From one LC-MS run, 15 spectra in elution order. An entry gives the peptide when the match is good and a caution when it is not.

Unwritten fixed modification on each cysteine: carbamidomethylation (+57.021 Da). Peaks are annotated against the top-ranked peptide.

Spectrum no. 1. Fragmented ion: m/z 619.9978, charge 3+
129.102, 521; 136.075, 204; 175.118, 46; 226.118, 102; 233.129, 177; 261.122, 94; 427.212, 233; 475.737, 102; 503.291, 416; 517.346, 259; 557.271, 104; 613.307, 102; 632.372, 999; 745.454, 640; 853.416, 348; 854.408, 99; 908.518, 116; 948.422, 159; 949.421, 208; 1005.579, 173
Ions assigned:
517.346,y4
632.372,y5 +N[Deamidated]
745.454,y6 +L
908.518,y7 +Y
1005.579,y8 +P
503.291,y8^2
853.416,b8
427.212,b8^2
475.737,b9^2 +P
557.271,b10^2 +Y
129.102,y1-H2O
233.129,int(PY-CO)
261.122,int(PY)
136.075,immonium Y
Peptide matches:
* SKGHSLQDPYLN[Deamidated]TLRK 90%
PTMs: deamidation on N12
Monoisotopic mass: 1856.9745 Da
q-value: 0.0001
Precursor neutral mass: 1856.972 Da

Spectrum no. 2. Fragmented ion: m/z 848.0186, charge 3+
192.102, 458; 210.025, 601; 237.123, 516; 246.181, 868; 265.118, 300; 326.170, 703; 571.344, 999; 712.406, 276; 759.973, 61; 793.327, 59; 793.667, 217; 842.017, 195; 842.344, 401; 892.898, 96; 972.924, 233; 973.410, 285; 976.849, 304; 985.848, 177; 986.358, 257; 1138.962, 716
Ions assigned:
246.181,y2 +VK
571.344,y5 +PVE
892.898,y15^2
972.924,y16^2 +C
1138.962,y19^2 +SNM
793.327,y20^3 +T
265.118,b2 +YT
985.848,b16^2
976.849,b16-H2O^2
237.123,a2
842.017,prec-NH3^3
326.170,int(PVE)
793.667,y20^3 13C
842.344,prec-NH3^3 13C
986.358,b16^2 13C
Peptide matches:
* YTSNMCHGCHSTCCTLPVEVK with an M+1 precursor 90%
PTMs: only the fixed ones
Monoisotopic mass: 2540.0375 Da
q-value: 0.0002
Precursor neutral mass: 2541.034 Da (M+1 peak)

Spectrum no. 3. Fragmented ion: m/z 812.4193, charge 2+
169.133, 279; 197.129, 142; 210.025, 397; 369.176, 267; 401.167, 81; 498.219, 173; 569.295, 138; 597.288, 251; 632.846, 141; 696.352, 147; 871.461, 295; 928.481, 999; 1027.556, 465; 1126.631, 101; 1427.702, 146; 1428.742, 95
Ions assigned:
871.461,y9
928.481,y10 +G
1027.556,y11 +V
1126.631,y12 +V
1427.702,y15 +GDE
197.129,b2 +PV
369.176,b4 +GD
498.219,b5 +E
597.288,b6 +V
696.352,b7 +V
169.133,a2
569.295,a6
401.167,int(VGDE)
Peptide matches:
* PVGDEVVGPAGPTTATR 90%
PTMs: none
Monoisotopic mass: 1622.8264 Da
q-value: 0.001
Precursor neutral mass: 1622.824 Da
Termini: one end was not made by the enzyme

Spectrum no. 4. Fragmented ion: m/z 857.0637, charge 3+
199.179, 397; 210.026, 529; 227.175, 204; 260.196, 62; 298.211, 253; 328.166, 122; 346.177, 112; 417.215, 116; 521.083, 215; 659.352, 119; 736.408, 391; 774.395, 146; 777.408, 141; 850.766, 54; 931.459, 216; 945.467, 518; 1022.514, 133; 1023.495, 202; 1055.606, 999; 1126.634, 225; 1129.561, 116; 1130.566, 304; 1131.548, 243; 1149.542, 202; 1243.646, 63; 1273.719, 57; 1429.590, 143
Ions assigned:
260.196,y2 +LK
774.395,y7
945.467,y9 +GN
1149.542,y11 +GF
227.175,b2 +LI
298.211,b3 +A
1131.548,y11-H2O
199.179,a2
Peptide matches:
* LIAVDADTGEFCQGFGNN[Deamidated]GQVDLK 75%
* LIAVDADTGEFCQGFGNNGQ[Deamidated]VDLK 10%
* other 15%
Precursor neutral mass: 2568.169 Da

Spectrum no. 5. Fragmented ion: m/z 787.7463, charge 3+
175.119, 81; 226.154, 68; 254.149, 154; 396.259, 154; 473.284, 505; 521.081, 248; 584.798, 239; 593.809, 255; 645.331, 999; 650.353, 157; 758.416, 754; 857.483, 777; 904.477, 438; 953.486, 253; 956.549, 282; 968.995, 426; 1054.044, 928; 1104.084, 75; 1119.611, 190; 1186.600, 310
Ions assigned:
175.119,y1 +R
473.284,y4 +GQL
645.331,y6 +GD
758.416,y7 +I
857.483,y8 +V
956.549,y9 +V
1119.611,y10 +Y
904.477,y16^2
968.995,y17^2 +E
1054.044,y19^2 +GL
254.149,b3 +GPV
226.154,a3
Peptide matches:
* GPVGLEGLTCEKYVVIGDGQLR with an M+1 precursor 90%
PTMs: only the fixed ones
Monoisotopic mass: 2359.2206 Da
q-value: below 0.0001
Precursor neutral mass: 2360.217 Da (M+1 peak)

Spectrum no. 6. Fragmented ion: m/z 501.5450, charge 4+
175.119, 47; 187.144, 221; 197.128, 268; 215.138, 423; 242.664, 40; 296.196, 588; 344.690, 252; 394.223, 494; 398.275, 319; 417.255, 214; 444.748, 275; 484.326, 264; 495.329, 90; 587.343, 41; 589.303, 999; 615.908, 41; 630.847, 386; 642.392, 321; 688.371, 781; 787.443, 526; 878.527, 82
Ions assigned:
878.527,y8
587.343,y11^2 +TGH
630.847,y12^2 +S
398.275,b4
495.329,b5 +P
642.392,b6 +F
Peptide matches:
* KVAVPFVSTGHYSLLAALK with an M+2 precursor 90%
PTMs: none
Monoisotopic mass: 2000.1459 Da
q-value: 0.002
Precursor neutral mass: 2002.151 Da (M+2 peak)

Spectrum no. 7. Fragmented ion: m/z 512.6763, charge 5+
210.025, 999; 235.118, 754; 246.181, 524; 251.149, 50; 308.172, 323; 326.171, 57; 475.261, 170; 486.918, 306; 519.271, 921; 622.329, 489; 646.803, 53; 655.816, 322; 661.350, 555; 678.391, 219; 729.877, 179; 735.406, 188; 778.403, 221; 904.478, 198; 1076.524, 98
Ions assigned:
246.181,y2 +VK
661.350,y11^2
729.877,y12^2 +H
486.918,y12^3
778.403,y13^2 +P
519.271,y13^3
678.391,b7
235.118,int(PH)
251.149,int(LH)
308.172,int(GLH)
326.171,int(PLD)
Peptide matches:
* VGLHLTGPLDPHTGWIRDFAEVK with an M+1 precursor 60%
* other 40%
Precursor neutral mass: 2558.345 Da (M+1 peak)

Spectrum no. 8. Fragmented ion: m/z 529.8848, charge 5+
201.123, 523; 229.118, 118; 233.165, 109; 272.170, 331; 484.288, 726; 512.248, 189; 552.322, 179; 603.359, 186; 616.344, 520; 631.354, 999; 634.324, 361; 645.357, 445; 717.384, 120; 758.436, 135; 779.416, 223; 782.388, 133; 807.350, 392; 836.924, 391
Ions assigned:
616.344,y5
779.416,y6 +Y
836.924,y14^2
634.324,y16^3 +DI
484.288,b4
631.354,b5 +F
603.359,a5
201.123,int(ID-CO)
229.118,int(ID)
Peptide matches:
* DRLVFIDIAVDRSEHVYPMQIK with an M+1 precursor 90%
PTMs: none
Monoisotopic mass: 2643.3843 Da
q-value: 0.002
Precursor neutral mass: 2644.388 Da (M+1 peak)

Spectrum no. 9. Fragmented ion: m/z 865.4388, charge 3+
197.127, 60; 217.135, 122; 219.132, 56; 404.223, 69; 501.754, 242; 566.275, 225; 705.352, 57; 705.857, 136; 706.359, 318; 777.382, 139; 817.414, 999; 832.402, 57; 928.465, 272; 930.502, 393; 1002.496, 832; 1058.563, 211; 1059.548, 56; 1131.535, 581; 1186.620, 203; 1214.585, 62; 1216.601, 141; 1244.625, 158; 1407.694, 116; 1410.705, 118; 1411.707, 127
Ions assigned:
404.223,y4
817.414,y8
930.502,y9 +I
1058.563,y10 +Q
1186.620,y11 +Q
1131.535,b11
566.275,b11^2
1244.625,b12 +L
1407.694,b13 +Y
832.402,b15^2 +QQ
Peptide matches:
* TPGDRAELAGYLYQQIGENITAGR with an M+1 precursor 90%
PTMs: none
Monoisotopic mass: 2592.2932 Da
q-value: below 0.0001
Precursor neutral mass: 2593.295 Da (M+1 peak)

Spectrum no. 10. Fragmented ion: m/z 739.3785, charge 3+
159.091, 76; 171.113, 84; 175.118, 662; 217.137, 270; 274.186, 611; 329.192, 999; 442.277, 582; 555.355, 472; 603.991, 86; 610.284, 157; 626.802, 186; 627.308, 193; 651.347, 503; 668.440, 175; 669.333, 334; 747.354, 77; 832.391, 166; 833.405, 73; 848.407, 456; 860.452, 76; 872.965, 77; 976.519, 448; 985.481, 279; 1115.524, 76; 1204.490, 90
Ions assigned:
175.118,y1 +R
329.192,y3 +PG
442.277,y4 +L
555.355,y5 +L
668.440,y6 +I
669.333,b6
832.391,b7 +Y
626.802,y13-NH3^2
171.113,int(GL)
627.308,y13-NH3^2 13C
Peptide matches:
* HVDFGLYLDGGADGEILLPGR with an M+2 precursor 90%
PTMs: none
Monoisotopic mass: 2213.1117 Da
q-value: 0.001
Precursor neutral mass: 2215.114 Da (M+2 peak)

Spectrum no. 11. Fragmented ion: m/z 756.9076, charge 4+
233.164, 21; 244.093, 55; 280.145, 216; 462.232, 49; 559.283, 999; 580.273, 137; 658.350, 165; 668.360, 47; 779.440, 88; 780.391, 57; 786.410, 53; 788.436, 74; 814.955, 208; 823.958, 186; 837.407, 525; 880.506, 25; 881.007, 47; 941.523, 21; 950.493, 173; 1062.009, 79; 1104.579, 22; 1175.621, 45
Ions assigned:
580.273,y4
780.391,y6 +TV
837.407,y7 +G
950.493,y8 +I
788.436,b15^2
823.958,b16^2 +A
880.506,b17^2 +I
668.360,b19^3 +NE
779.440,b15-H2O^2
814.955,b16-H2O^2
244.093,int(NE)
881.007,b17^2 13C
Peptide matches:
* IVLEKPIGHSLESATAINEAIGTVFEER with an M+1 precursor 90%
PTMs: none
Monoisotopic mass: 3022.5975 Da
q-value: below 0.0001
Precursor neutral mass: 3023.601 Da (M+1 peak)

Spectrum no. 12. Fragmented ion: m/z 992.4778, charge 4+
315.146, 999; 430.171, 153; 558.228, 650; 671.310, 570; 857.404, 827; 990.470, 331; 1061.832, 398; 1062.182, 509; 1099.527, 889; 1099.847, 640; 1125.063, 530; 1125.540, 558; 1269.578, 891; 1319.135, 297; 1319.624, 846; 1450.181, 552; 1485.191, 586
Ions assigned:
1125.063,y20^2
1269.578,y22^2 +CE
1319.135,y23^2 +V
1485.191,y26^2 +ANF
990.470,y26^3
430.171,b3 +DQW
558.228,b4 +Q
671.310,b5 +I
Peptide matches:
* DQWQILNVANFVCEPERDGTNSDGCVIINFAQKK with an M+1 precursor 50%
* DQWQILNVANFECVPERDGTNSDGCVILNFAQKK with an M+1 precursor 5%
* other 45%
Precursor neutral mass: 3965.882 Da (M+1 peak)

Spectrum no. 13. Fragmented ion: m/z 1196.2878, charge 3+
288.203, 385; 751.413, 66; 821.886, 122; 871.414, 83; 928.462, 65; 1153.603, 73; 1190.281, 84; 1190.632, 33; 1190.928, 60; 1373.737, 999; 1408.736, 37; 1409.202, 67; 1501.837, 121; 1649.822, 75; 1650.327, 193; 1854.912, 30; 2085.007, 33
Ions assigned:
288.203,y2 +IR
1373.737,y13
1501.837,y14 +K
751.413,y14^2
821.886,b15^2
871.414,b16^2 +V
1854.912,b17 +L
2085.007,b19 +MV
1649.822,b31^2
1190.281,prec-NH3^3
1650.327,b31^2 13C
Peptide matches:
* EAVRESLLDEQEGADVLMVKPAGAYLDVIADIR with an M+1 precursor 60%
* other 40%
Precursor neutral mass: 3585.842 Da (M+1 peak)

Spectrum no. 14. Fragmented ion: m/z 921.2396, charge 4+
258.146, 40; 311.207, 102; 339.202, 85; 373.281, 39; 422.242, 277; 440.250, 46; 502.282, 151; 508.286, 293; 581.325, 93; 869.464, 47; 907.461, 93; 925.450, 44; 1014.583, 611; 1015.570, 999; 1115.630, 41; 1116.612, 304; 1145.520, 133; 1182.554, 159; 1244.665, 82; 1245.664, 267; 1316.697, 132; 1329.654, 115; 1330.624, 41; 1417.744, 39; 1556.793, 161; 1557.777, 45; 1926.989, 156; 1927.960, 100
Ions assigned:
373.281,y3 +LIK
1015.570,y9
508.286,y9^2
1116.612,y10 +T
1245.664,y11 +E
1316.697,y12 +A
1417.744,y13 +T
258.146,b3 +GTV
907.461,b17^2
1926.989,b18 +L
869.464,y17-H2O^2
581.325,b6-NH3
339.202,int(LPAG)
440.250,int(PAGIT)
Peptide matches:
* GTVLNLALGFSHPVDYELPAGITAETPSQ[Deamidated]TDILIK 80%
* other 20%
Precursor neutral mass: 3680.929 Da

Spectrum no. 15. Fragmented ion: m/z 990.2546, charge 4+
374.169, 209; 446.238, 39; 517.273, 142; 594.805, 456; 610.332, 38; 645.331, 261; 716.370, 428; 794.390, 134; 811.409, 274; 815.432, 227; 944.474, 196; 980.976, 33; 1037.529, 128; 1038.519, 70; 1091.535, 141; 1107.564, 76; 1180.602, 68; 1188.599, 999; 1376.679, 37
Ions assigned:
446.238,y4
517.273,y5 +A
645.331,y6 +Q
716.370,y7 +A
815.432,y8 +V
944.474,y9 +E
1091.535,y10 +F
1188.599,y11 +P
594.805,y11^2
811.409,b8
1107.564,b11 +PQA
794.390,b8-NH3
374.169,int(PFE)
610.332,int(PGVLGW)
Peptide matches:
* NSPGVLGWPQAPSDWVRPGLM[Oxidation]LYGATPFEVAQAEAAR with an M+3 precursor 90%
PTMs: oxidation on M21
Monoisotopic mass: 3953.9523 Da
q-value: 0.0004
Precursor neutral mass: 3956.989 Da (M+3 peak)

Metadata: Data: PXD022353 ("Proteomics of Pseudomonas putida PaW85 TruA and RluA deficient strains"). The sample is from Pseudomonas putida KT2440. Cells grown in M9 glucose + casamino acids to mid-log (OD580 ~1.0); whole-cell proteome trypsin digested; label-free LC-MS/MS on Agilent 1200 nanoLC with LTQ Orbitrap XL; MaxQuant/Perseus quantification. Experimental condition: strain: PaW85 (KT2440 isogenic); material: whole cells; genotype: truA deletion; medium: M9 glucose + casamino acids; time: mid-log phase. Digestion enzyme: trypsin. Instrument: LTQ Orbitrap XL.